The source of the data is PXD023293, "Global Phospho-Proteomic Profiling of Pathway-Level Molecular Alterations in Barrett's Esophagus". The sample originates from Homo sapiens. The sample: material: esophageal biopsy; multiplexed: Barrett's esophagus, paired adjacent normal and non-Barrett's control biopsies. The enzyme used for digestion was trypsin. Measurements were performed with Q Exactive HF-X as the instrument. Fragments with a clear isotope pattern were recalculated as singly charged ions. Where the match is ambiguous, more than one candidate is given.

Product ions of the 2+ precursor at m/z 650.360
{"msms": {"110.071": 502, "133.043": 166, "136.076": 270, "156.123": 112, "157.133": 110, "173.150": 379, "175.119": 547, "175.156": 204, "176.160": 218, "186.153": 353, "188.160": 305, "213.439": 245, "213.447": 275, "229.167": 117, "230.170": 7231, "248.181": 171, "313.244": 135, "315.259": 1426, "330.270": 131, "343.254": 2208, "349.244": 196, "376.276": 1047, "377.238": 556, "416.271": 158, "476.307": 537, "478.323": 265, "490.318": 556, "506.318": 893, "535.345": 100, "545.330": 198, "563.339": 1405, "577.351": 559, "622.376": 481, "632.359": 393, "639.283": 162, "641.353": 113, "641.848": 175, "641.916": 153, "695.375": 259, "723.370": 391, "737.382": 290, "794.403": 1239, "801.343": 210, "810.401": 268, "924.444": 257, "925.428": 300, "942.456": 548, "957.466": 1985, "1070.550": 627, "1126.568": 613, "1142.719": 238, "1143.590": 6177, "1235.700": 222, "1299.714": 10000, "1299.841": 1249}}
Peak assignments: 133.043 [Imm-C(cam)]; 136.076 [Imm-Y]; 230.170 [tag ion]; 315.259 [a(1)]; 343.254 [b(1)]; 376.276 [y(1)]; 478.323 [a(2)]; 490.318 [y(2)]; 506.318 [b(2)]; 535.345 [a(3)]; 545.330 [b(3)-H2O]; 563.339 [b(3)]; 577.351 [y(3)]; 641.353 [precursor-H2O++]; 641.848 [precursor-NH3++]; 695.375 [a(4)]; 723.370 [b(4)]; 737.382 [y(4)]; 794.403 [y(5)]; 810.401 [b(5)]; 924.444 [b(6)]; 957.466 [y(6)]; 1299.714 [precursor]
Possible identities:
1. [+229.1629]-LYGC[+57.0215]SNK[+229.1629] | confident, 99%
Theoretical neutral mass: 1298.7059 Da; Matched intensity: 65%; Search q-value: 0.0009; Precursor neutral mass: 1298.705 Da; Order not fixed by the main ion series: none